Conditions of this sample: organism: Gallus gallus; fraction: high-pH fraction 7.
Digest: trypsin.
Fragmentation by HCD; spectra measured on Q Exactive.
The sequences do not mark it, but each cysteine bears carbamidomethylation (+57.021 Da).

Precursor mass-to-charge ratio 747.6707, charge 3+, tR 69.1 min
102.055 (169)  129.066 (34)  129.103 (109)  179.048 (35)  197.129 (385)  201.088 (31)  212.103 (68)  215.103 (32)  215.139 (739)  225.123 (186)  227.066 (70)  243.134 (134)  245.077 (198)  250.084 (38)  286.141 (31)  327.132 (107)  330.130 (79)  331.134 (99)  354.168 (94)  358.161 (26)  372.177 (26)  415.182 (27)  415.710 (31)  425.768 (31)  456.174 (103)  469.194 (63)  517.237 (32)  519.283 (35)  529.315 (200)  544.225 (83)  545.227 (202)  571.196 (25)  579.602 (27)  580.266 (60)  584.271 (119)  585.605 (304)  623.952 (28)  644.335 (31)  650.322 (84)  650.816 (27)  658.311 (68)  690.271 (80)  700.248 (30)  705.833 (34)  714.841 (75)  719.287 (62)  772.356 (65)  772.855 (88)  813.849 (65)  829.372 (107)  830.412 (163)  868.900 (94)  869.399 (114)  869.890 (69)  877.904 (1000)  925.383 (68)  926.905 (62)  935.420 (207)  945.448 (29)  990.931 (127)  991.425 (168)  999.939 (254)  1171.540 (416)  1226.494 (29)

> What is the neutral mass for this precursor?
2239.990 Da, obtained as 3 × (m/z − 1.00728).

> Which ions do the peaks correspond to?
y4 at 529.315; y5 at 644.335; y6 at 830.412; y6(2+) at 415.710; y7 at 945.448; y9 at 1171.540; y10(2+) at 650.322; y11(2+) at 714.841; y12(2+) at 772.356; y13(2+) at 829.372; y14(2+) at 877.904; y15(2+) at 935.420; y16(2+) at 999.939; b2 at 243.134; b3 at 372.177; b10(2+) at 584.271; y1-H2O at 129.103; y11-H2O(2+) at 705.833; y14-H2O(2+) at 868.900; y14-NH3(2+) at 869.399; y15-NH3(2+) at 926.905; y16-H2O(2+) at 990.931; y16-NH3(2+) at 991.425; b2-H2O at 225.123; b3-H2O at 354.168; b4-H2O at 469.194; a1 at 102.055; a2 at 215.139; int PN at 212.103; int ED-H2O at 227.066; int ED at 245.077; int DPN at 327.132; int IED at 358.161; int EDPN at 456.174; y12(2+) isotope at 772.855

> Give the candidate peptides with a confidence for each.
EIEDPNDQ(+0.98)KPEDWDERPK
Estimated probability: 0.98

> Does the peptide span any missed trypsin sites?
The peptide contains none.

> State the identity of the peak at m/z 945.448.
m/z 945.448 = y7; the last 7 residues (DWDERPK), charge 1+.

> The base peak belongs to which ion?
Identity of m/z 877.904: y14(2+) - the last 14 residues (PNDQKPEDWDERPK), charge 2+.